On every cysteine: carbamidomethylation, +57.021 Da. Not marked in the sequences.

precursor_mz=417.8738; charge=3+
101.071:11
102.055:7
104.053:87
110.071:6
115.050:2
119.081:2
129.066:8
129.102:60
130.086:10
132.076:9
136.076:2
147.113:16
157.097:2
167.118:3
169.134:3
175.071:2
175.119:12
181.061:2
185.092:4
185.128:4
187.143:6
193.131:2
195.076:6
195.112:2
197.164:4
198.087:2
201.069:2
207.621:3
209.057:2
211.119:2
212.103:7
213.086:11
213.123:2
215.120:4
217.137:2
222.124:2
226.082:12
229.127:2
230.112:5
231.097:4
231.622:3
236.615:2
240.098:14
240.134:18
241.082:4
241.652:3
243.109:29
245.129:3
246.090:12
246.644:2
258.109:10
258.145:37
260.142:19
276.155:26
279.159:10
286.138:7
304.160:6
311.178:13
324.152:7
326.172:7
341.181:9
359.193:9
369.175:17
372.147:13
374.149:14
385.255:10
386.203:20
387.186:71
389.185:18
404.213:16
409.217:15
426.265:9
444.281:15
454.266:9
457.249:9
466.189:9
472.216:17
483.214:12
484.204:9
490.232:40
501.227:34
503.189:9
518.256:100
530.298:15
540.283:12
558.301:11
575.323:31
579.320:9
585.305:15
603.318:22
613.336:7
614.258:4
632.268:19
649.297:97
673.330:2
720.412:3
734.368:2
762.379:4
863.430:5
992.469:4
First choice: MKETIMNQEK [very strong]
Modifications: none | Molecular formula: C51H90N14O18S2 | Calculated mass: 1250.5999 Da | Intensity explained: 68% | Bonds covered: 8 of 9 | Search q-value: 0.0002 | Observed mass: 1250.600 Da
Fragment ions:
* 147.113 = y(1)
* 276.155 = y(2)
* 404.213 = y(3)
* 518.256 = y(4)
* 649.297 = y(5)
* 762.379 = y(6)
* 863.430 = y(7)
* 992.469 = y(8)
* 260.142 = b(2)
* 389.185 = b(3)
* 490.232 = b(4)
* 603.318 = b(5)
* 129.102 = y(1)-H2O
* 130.086 = y(1)-NH3
* 258.145 = y(2)-H2O
* 386.203 = y(3)-H2O
* 387.186 = y(3)-NH3
* 501.227 = y(4)-NH3
* 632.268 = y(5)-NH3
* 236.615 = b(4)-H2O^2
* 585.305 = b(5)-H2O
* 575.323 = a(5)
* 213.086 = int. ET-H2O
* 230.112 = int. QE-CO
* 231.097 = int. ET
* 240.098 = int. QE-H2O
* 243.109 = int. NQ
* 246.090 = int. MN
* 258.109 = int. QE
* 341.181 = int. KET-H2O
* 359.193 = int. KET
* 374.149 = int. MNQ
* 503.189 = int. MNQE
* 101.071 = imm(Q)
* 102.055 = imm(E)
* 104.053 = imm(M)

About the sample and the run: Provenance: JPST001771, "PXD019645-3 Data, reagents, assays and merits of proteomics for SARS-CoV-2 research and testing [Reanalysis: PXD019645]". The proteins were cleaved with trypsin. Spectra were acquired on Orbitrap Fusion Lumos.